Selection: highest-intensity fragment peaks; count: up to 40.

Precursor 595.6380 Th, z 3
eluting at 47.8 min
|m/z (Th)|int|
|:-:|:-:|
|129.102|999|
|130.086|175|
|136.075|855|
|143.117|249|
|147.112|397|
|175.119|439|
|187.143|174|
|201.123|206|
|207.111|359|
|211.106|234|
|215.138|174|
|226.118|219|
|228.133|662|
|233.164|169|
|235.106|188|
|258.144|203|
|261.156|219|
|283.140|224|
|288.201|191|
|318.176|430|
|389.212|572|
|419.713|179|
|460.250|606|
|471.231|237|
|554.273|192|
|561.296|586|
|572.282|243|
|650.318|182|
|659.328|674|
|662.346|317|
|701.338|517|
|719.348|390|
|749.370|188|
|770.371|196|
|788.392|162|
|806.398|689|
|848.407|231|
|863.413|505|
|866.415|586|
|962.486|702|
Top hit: SFVHTFFLGSTTAAGNK
Confidence: very strong
Precursor mass error: +1.6 ppm
Share of listed intensity explained: 58%
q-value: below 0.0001
Protein match: Uncharacterized protein (PTTT1_LOCUS9026, A0A8J9S419)
Protein positions: 145-161
Taxon: Phaeodactylum tricornutum
Measured neutral mass: 1783.892 Da
Annotated peaks:
129.102,y1-H2O
130.086,y1-NH3
147.112,y1
207.111,a2
235.106,b2
258.144,internal LGS
261.156,y2
318.176,y3
389.212,y4
460.250,y5
471.231,b4
554.273,b5-H2O
561.296,y6
572.282,b5
662.346,y7
701.338,b6-H2O
719.348,b6
749.370,y8
788.392,y9-H2O
806.398,y9
848.407,b7-H2O
866.415,b7

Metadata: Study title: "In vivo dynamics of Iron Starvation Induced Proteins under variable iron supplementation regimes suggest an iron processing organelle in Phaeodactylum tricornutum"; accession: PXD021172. The biological material was derived from Phaeodactylum tricornutum. Cells grown in Mf medium, then 3 days iron-deficient ± 1 µM Ga(III)-DFCH; sonication with digitonin, acetone precipitation, trypsin digestion, ZipTip desalting; nanoLC C18 50 cm, 2 h gradient, Q Exactive Plus, HCD Top20 DDA. Recorded for this sample: material: cells. The proteins were cleaved with trypsin. MS/MS acquired on Q Exactive Plus.